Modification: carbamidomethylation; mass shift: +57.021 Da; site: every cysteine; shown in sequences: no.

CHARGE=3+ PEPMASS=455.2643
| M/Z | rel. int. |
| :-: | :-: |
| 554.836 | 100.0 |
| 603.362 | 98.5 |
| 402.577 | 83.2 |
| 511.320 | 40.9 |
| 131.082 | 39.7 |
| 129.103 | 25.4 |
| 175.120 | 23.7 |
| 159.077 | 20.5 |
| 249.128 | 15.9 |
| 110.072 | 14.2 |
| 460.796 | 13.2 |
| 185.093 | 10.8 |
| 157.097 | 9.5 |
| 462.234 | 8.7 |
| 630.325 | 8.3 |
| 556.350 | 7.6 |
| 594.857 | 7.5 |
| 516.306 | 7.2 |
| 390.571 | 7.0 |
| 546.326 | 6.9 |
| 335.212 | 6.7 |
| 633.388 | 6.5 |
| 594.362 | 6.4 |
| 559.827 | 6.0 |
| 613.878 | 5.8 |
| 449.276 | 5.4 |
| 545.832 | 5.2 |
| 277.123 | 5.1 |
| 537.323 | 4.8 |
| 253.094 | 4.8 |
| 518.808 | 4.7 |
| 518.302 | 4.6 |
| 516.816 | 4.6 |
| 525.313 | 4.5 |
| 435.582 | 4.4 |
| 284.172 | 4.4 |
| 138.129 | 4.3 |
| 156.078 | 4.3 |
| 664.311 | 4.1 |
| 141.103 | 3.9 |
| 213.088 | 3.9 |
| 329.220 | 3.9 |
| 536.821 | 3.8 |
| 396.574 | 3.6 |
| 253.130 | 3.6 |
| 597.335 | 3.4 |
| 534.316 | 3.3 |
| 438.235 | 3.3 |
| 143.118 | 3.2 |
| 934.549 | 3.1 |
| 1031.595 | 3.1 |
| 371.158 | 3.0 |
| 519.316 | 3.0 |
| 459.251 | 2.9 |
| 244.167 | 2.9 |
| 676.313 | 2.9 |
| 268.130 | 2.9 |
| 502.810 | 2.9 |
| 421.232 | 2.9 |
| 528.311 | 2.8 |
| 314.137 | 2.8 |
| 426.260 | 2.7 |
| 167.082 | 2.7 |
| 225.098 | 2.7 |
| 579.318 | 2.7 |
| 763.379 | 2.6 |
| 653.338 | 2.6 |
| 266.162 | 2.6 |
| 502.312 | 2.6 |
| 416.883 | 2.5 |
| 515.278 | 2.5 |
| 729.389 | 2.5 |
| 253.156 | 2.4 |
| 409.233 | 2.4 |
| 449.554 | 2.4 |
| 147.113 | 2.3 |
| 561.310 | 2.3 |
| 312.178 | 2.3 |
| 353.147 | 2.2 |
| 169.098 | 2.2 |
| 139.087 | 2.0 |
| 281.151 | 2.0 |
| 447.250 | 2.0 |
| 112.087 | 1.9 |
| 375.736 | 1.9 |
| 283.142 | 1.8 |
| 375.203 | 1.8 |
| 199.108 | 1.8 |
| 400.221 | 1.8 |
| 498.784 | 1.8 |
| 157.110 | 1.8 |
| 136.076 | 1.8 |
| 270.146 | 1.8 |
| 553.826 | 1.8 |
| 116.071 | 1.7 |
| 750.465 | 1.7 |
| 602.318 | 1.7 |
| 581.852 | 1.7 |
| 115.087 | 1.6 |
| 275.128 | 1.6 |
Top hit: SAPSTGGVK[+42.0470]KPHR
Probability: 85%
Share of listed intensity explained: 67% | Source protein: Histone H3.3 (H3-3A, P84243) | Position in protein: 29-41 | Organism: Homo sapiens | Precursor neutral mass: 1362.771 Da
Peaks accounted for: 554.836 -> y10^2+, 603.362 -> y11^2+, 402.577 -> y11^3+, 511.320 -> y9^2+, 131.082 -> a2, 129.103 -> int. GV-CO, 175.120 -> y1, 159.077 -> b2, 110.072 -> H immonium, 460.796 -> y8^2+, 185.093 -> int. PS, 157.097 -> int. GV, 546.326 -> y10-NH3^2+, 594.362 -> y11-H2O^2+, 545.832 -> y10-H2O^2+, 537.323 -> y4, 518.808 -> b11-NH3^2+ iso1, 518.302 -> b11-NH3^2+, 141.103 -> int. AP-CO, 519.316 -> y4-H2O, 502.810 -> y9-NH3^2+, 167.082 -> int. PS-H2O, 502.312 -> y9-H2O^2+, 409.233 -> y3, 312.178 -> y2, 169.098 -> int. AP, 112.087 -> R-NH3 immonium, 157.110 -> y1-H2O

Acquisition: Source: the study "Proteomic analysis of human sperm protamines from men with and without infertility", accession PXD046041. Sample: Homo sapiens. Conditions of this sample: material: sperm; extract: acid-extracted protamines, gel bands of protamine 1 and 2. The peptides result from digestion with trypsin. Mass spectrometer used: Orbitrap Fusion Lumos.